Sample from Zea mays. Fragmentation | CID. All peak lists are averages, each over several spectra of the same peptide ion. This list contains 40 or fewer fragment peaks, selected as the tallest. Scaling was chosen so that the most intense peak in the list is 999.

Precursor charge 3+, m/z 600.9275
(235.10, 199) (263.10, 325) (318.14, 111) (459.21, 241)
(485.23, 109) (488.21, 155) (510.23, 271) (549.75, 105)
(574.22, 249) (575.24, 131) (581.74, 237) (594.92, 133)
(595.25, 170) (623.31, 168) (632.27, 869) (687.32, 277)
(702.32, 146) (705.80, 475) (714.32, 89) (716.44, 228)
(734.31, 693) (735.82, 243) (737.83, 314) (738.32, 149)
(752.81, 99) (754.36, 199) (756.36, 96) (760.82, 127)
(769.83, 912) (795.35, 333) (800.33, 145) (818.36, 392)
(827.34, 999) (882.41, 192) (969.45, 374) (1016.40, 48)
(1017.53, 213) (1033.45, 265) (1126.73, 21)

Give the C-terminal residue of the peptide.
R, arginine.

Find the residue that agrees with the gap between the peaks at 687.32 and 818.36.
A difference of 131.04 is observed; it matches methionine (M), residue mass 131.04.

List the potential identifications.
* FDAGFTESQMLDHM[+15.9949]R - 99%

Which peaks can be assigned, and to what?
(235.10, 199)[a(2)] (263.10, 325)[b(2)] (318.14, 111)[unassigned] (459.21, 241)[y(3)]
(485.23, 109)[unassigned] (488.21, 155)[internal-QMLD] (510.23, 271)[y(4)-CH4SO] (549.75, 105)[y(9)-CH4SO++]
(574.22, 249)[unassigned] (575.24, 131)[unassigned] (581.74, 237)[y(9)++] (594.92, 133)[prec-H2O+++]
(595.25, 170)[prec-NH3+++] (623.31, 168)[y(5)-CH4SO] (632.27, 869)[y(10)++] (687.32, 277)[y(5)]
(702.32, 146)[y(12)-CH4SO++] (705.80, 475)[y(11)++] (714.32, 89)[unassigned] (716.44, 228)[unassigned]
(734.31, 693)[y(12)++] (735.82, 243)[unassigned] (737.83, 314)[y(13)-CH4SO++] (738.32, 149)[y(13)-CH4SO++ 13C]
(752.81, 99)[unassigned] (754.36, 199)[y(6)-CH4SO] (756.36, 96)[unassigned] (760.82, 127)[y(13)-H2O++]
(769.83, 912)[y(13)++] (795.35, 333)[y(14)-CH4SO++] (800.33, 145)[y(6)-H2O] (818.36, 392)[y(6)]
(827.34, 999)[y(14)++] (882.41, 192)[y(7)-CH4SO] (969.45, 374)[y(8)-CH4SO] (1016.40, 48)[unassigned]
(1017.53, 213)[unassigned] (1033.45, 265)[y(8)] (1126.73, 21)[unassigned]

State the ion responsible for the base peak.
The ion y(14)++ gives the peak at m/z 827.34; it corresponds to the last 14 residues (DAGFTESQMLDHMR), charge 2+.

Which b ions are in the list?
b2.

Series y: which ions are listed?
y3, y5, y6, y8, y9, y10, y11, y12, y13 and y14.